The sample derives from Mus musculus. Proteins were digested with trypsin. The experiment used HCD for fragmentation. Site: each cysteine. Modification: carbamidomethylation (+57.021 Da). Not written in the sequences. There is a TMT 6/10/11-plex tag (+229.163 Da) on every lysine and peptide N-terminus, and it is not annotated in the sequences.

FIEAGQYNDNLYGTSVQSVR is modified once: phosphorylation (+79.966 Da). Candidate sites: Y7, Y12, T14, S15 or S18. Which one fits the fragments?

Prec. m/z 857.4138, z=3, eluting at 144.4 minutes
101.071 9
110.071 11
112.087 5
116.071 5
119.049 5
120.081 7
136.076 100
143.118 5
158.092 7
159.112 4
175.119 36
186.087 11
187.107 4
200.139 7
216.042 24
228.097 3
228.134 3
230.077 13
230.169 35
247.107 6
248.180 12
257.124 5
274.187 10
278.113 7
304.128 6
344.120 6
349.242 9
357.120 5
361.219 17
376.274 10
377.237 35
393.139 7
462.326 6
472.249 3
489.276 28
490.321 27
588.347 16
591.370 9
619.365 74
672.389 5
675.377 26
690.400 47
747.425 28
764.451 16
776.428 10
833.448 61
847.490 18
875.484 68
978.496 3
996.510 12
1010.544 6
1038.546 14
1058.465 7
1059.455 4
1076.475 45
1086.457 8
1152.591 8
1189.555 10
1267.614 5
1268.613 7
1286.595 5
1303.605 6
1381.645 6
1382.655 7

When tested against y(7) at 776.428 and y(8) at 833.448, the placement at Y12 holds and the placement at T14 does not. Take y(6) at 675.377, y(7) at 776.428 and y(8) at 833.448: this evidence fits Y12 and not S15. The ions b(7) at 1038.546, y(9) at 1076.475 and y(10) at 1189.555 fit Y12 and not Y7. The modified site is Y12, giving FIEAGQYNDNLY(ph)GTSVQSVR.

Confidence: 99%
Annotation: imm(Y) (136.076) | b(3) (619.365) | b(6) (875.484) | y(8) (833.448) | b(4) (690.400) | y(9) (1076.475) | y(1) (175.119) | whole tag (230.169) | b(1) (377.237) | b(5) (747.425) | y(4) (489.276) | b(2) (490.321) | y(6) (675.377) | imm(Y(ph)) (216.042) | a(6) (847.490) | y(3) (361.219) | y(5) (588.347) | b(7) (1038.546) | int. ND (230.077) | int. GQ (186.087) | y(10) (1189.555) | y(2) (274.187) | y(7) (776.428) | a(3) (591.370) | imm(Q) (101.071) | a(1) (349.242) | b(8) (1152.591) | int. NL-CO (200.139) | b(10) M+1 (1382.655) | imm(F) (120.081) | b(9) M+1 (1268.613) | int. YND (393.139) | y(1)-NH3 (158.092) | y(9)-H2O (1058.465) | int. YN (278.113) | b(10) (1381.645) | a(2) (462.326) | y(11) (1303.605) | a(7) (1010.544) | int. NDN (344.120) | int. LY(ph) (357.120) | b(9) (1267.614) | b(4)-H2O (672.389) | imm(R-NH3) (112.087) | int. AGQ (257.124) | y(9)-NH3 (1059.455) | int. SV (187.107) | int. SV-CO (159.112) | int. NL (228.134) | y(4)-NH3 (472.249)